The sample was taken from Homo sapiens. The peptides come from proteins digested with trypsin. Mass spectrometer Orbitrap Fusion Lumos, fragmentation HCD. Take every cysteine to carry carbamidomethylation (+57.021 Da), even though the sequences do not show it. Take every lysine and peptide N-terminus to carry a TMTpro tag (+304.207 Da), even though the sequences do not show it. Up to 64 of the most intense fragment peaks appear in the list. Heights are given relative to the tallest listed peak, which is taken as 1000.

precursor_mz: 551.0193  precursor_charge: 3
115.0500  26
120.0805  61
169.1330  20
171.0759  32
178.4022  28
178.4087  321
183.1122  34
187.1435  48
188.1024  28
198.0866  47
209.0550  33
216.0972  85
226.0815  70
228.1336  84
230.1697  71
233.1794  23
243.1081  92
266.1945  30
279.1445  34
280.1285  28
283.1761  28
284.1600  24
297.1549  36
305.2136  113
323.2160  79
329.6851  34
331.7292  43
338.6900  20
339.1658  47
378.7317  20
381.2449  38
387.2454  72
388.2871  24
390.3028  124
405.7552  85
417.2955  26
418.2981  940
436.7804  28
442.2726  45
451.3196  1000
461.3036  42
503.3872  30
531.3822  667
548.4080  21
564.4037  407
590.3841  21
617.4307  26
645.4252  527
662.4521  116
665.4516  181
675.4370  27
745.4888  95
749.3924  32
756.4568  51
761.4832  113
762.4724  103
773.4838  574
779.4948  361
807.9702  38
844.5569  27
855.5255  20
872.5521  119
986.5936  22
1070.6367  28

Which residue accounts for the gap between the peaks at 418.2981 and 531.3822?
Here the gap is 113.0841, a match for leucine or isoleucine (L/I) with its residue mass of 113.0841.

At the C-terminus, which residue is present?
That is lysine (K).

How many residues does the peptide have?
It contains 9 residues.

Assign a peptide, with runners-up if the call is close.
LINQVNTIK
ID confidence: 99%
Other possibilities: none

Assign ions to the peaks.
{"451.32": "y1", "564.40": "y2", "665.45": "y3", "779.49": "y4", "418.30": "b1", "531.38": "b2", "645.43": "b3", "773.48": "b4", "872.55": "b5", "986.59": "b6", "761.48": "y4-H2O", "762.47": "y4-NH3", "381.24": "y4-H2O++", "756.46": "b4-NH3", "855.53": "b5-NH3", "390.30": "a1", "503.39": "a2", "617.43": "a3", "745.49": "a4", "844.56": "a5", "188.10": "internal NT-CO", "198.09": "internal NT-H2O", "216.10": "internal NT", "228.13": "internal IN", "243.11": "internal NQ", "305.21": "tag ion"}

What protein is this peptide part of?
Protein furry homolog-like (FRYL, O94915), residues 2852 to 2860.